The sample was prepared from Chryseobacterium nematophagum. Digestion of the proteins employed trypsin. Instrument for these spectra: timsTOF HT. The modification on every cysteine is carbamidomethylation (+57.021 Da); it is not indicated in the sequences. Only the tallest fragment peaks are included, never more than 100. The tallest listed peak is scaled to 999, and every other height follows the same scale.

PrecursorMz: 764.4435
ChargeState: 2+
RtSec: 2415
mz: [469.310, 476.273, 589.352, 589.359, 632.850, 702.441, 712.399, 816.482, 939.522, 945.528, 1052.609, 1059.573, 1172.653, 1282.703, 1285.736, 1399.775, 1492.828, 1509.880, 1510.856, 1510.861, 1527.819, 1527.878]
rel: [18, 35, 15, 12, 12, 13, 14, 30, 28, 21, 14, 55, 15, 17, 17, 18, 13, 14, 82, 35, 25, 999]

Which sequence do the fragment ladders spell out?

Precursor neutral mass is 1526.872 Da (m/z 764.4435, charge state 2+).

y-ion ladder, read starting at the C-terminus, from H2O plus a proton (19.018):
y ion 476.273: +457.255 = residues not identified by this step
y ion 589.359: +113.086 = L/I
y ion 702.441: +113.082 = L/I
y ion 816.482: +114.041 = N
y ion 945.528: +129.046 = E
y ion 1059.573: +114.045 = N
y ion 1172.653: +113.080 = L/I
y ion 1285.736: +113.083 = L/I
y ion 1399.775: +114.039 = N
From the last y ion up to MH+: 128.10 = K

b ladder (N-terminus first), start = proton (1.007):
b ion 469.310: +468.303 = residues not identified by this step
b ion 712.399: +243.089 = maybe D + Q, or E + N, or G + W; order not shown
b ion 939.522: +227.123 = maybe A + R, or L/I + N, or Q + V; order not shown
b ion 1052.609: +113.087 = L/I
b ion 1282.703: +230.094 = maybe E + T, or M + V; order not shown
Step from the final b ion to the whole peptide (MH+ - H2O): 227.17 = maybe K + V; order not shown

These steps get as far as KNLLNENLL[230.094 Da][227.17 Da], leaving the gaps open. Mass does not tell L from I, so L stands for either.

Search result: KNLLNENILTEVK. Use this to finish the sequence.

230.094 Da is TE, whose residues add up to 230.090.
227.17 Da is VK, whose residues add up to 227.163.
Calculated mass 1526.867 Da; observed 1526.872 Da.

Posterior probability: 0.99
Explained peaks: b4 at 469.310, y4 at 476.273, y5 at 589.359, b11-H2O++ at 632.850, y6 at 702.441, b6 at 712.399, y7 at 816.482, b8 at 939.522, y8 at 945.528, b9 at 1052.609, y9 at 1059.573, y10 at 1172.653, b11 at 1282.703, y11 at 1285.736, y12 at 1399.775, precursor at 1527.878